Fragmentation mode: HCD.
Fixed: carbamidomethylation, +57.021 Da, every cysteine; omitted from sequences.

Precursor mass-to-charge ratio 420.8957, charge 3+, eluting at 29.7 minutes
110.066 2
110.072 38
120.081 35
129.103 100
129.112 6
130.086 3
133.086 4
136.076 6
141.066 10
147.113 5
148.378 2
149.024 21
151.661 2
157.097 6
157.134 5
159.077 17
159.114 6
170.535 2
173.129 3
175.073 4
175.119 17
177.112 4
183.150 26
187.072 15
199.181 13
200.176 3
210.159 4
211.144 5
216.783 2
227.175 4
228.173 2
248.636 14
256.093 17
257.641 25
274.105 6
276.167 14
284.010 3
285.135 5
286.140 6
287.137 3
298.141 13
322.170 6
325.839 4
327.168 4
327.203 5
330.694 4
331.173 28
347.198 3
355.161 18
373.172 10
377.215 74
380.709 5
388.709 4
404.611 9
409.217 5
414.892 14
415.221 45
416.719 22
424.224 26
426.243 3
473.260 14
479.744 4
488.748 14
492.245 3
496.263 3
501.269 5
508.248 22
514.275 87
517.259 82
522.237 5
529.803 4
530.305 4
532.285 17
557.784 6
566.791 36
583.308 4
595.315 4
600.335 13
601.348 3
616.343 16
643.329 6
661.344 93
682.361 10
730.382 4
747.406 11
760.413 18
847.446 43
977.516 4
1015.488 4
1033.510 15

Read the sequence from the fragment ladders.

The precursor appears at m/z 420.8957 with charge 3+; its neutral mass is 1259.665 Da.

y ladder as read from the C-terminus, with water plus a proton (19.018) as the base:
y1 175.119: +156.101 = R
y2 276.167: +101.048 = T
y3 377.215: +101.048 = T
y4 514.275: +137.060 = H
y5 661.344: +147.069 = F
y6 760.413: +99.069 = V
y7 847.446: +87.033 = S
y 1033.510: +186.064 = possibly W, or A + D, or E + G
What is left from the last y ion to MH+: 227.16 = possibly K + V

Take a proton (1.007) as the start and read the b series from the N-terminus:
b2 228.173: +227.166 = possibly K + V
b 501.269: +273.096 = possibly C(+57.02) + L/I, or S + W
b 600.335: +99.066 = V
b 747.406: +147.071 = F

These singly charged ions give only part of the sequence: [gap 227.166][gap 186.064]SVFHTTR.

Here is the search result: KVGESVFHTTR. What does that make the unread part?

- KV: calculated 227.163, observed 227.166
- GE: calculated 186.064, observed 186.064
Whole peptide: calculated 1259.662 Da, measured 1259.665.

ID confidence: 99%
Interpreted peaks: 175.119 y1 | 276.167 y2 | 377.215 y3 | 514.275 y4 | 257.641 y4^2+ | 661.344 y5 | 331.173 y5^2+ | 760.413 y6 | 380.709 y6^2+ | 847.446 y7 | 424.224 y7^2+ | 488.748 y8^2+ | 1033.510 y9 | 517.259 y9^2+ | 566.791 y10^2+ | 228.173 b2 | 501.269 b5 | 600.335 b6 | 747.406 b7 | 496.263 y4-H2O | 248.636 y4-H2O^2+ | 643.329 y5-H2O | 322.170 y5-H2O^2+ | 479.744 y8-H2O^2+ | 1015.488 y9-H2O | 508.248 y9-H2O^2+ | 557.784 y10-H2O^2+ | 210.159 b2-H2O | 211.144 b2-NH3 | 583.308 b6-NH3 | 730.382 b7-NH3 | 200.176 a2 | 414.892 precursor-H2O^3+ | 415.221 precursor-NH3^3+ | 129.103 int. VG-CO | 157.097 int. VG | 159.077 int. GE-CO | 187.072 int. GE | 256.093 int. GES-H2O | 274.105 int. GES | 285.135 int. FH | 286.140 int. VGE | 373.172 int. VGES | 110.072 Imm-H | 120.081 Imm-F | 129.112 Imm-R